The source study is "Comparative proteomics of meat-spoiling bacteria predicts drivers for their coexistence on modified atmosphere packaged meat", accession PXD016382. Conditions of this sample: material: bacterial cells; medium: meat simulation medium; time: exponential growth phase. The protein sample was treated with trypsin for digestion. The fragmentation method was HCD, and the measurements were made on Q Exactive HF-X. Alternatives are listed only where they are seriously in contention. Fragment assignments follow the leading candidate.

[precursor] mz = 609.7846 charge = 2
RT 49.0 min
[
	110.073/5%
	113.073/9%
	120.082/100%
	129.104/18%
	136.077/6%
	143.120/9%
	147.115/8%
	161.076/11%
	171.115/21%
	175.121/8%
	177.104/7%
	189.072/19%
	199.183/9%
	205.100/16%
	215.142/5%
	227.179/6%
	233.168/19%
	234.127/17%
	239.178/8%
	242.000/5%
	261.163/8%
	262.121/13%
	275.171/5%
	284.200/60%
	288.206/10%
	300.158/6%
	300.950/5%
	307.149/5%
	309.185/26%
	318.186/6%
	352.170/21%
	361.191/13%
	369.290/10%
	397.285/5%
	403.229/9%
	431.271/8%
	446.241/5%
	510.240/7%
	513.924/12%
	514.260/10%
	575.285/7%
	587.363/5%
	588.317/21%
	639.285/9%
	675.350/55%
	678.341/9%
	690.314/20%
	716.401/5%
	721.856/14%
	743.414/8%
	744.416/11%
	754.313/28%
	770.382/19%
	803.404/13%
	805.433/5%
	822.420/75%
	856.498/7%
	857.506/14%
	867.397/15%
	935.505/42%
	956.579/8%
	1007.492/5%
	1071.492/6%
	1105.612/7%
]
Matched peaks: [(120.082, "immonium F"), (175.121, "y1"), (177.104, "a2"), (205.100, "b2"), (318.186, "internal GFL"), (352.170, "b3"), (446.241, "y4-64"), (510.240, "y4"), (575.285, "y5-64"), (639.285, "y5"), (690.314, "y6-64"), (754.313, "y6"), (803.404, "y7-64"), (867.397, "y7"), (1007.492, "y9-64"), (1071.492, "y9")]
Matches:
1. FGFLDESTM[+15.9949]R (99%)
Elemental formula: C53H79N13O18S
Monoisotopic mass: 1217.5387 Da
Matched intensity: 28%
Bond coverage: 7 of 9
Observed mass: 1217.555 Da
Stretches of unproven order: S7-M9
Another precursor seems to contribute: LGILFSGQGAQK [z=2] - y1 147.115, b2 171.115, b3 284.200, b4 397.285, y6 588.317, y7 675.350, y8 822.420, y9 935.505, y11 1105.612